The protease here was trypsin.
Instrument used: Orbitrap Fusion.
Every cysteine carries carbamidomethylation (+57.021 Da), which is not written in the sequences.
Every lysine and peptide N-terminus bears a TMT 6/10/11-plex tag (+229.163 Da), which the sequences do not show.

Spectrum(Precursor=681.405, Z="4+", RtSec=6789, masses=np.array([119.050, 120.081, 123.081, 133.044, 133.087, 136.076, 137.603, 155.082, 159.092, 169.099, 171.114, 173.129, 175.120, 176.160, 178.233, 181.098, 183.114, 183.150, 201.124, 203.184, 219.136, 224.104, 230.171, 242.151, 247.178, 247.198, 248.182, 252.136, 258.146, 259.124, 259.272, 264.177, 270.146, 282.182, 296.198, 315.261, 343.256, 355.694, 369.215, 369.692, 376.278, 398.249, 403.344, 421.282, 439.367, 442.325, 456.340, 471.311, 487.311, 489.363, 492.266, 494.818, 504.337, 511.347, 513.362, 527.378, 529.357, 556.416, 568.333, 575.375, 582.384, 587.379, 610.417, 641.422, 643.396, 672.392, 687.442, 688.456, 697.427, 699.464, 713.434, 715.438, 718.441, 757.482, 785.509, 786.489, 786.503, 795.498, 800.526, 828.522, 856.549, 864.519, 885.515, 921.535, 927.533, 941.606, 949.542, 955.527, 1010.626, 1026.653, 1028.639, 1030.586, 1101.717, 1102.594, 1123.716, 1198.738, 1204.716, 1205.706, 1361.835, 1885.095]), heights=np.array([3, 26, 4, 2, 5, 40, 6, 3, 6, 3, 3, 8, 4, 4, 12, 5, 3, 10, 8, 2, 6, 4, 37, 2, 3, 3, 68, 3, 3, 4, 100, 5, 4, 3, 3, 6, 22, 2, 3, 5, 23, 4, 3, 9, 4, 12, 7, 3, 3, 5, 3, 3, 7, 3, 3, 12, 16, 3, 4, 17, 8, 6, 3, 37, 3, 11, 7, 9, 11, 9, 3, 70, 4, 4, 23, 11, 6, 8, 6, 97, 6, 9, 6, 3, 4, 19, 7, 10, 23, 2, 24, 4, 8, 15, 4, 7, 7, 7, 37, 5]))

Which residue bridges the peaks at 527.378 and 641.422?
The gap comes to 114.044. The residue that fits is asparagine (N), residue mass 114.043.

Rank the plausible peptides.
LIANPGCFPTAVLLGLAPLAQK
Probability: 99%

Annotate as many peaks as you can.
ion	m/z
imm. F	120.081
imm. C(cam)	133.044
tag ion	230.171
int. GLA	242.151
int. PTA-H2O	252.136
int. PTA	270.146
int. LAP	282.182
a1	315.261
b1	343.256
int. PTAV	369.215
y1	376.278
b2	456.340
y2-NH3	487.311
y2	504.337
b3	527.378
y3	575.375
b4	641.422
y4	688.456
y5	785.509
b6	795.498
y6	856.549
a7	927.533
b7	955.527
y8	1026.653
b8	1102.594

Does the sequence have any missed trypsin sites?
Missed cleavages: none.

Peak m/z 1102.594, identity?
For m/z 1102.594, the assignment is b8: the first 8 residues (LIANPGCF), charge 1+.

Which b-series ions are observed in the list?
b1, b2, b3, b4, b6, b7 and b8.

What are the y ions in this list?
y1, y2, y3, y4, y5, y6 and y8.